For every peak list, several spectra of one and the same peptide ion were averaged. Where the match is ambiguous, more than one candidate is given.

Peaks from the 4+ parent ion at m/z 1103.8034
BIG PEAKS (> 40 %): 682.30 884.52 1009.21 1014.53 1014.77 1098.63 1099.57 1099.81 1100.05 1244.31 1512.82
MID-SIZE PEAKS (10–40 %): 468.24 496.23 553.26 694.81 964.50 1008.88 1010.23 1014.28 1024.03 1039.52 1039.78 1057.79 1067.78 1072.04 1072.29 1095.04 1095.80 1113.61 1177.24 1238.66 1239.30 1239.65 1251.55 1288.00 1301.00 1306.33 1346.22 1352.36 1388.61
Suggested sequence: WATHGEPSEANAHPHVSEHIVVVHNGIIENHEPLREELK
Estimated confidence: weak
Peak identities: 884.52 -> y7, 964.50 -> y16++, 1346.22 -> y23++, 1512.82 -> y26++, 1008.88 -> y26+++, 1244.31 -> y33+++, 1306.33 -> y35+++, 1014.28 -> y36++++, 1039.52 -> y37++++, 496.23 -> b4, 553.26 -> b5, 682.30 -> b6, 1251.55 -> b12, 1388.61 -> b13, 694.81 -> b13++, 468.24 -> a4, 1009.21 -> y26+++ isotope, 1014.53 -> y36++++ isotope, 1014.77 -> y36++++ 2nd isotope, 1039.78 -> y37++++ isotope

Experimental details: The sample is from Escherichia coli. Peptide fragmentation: HCD.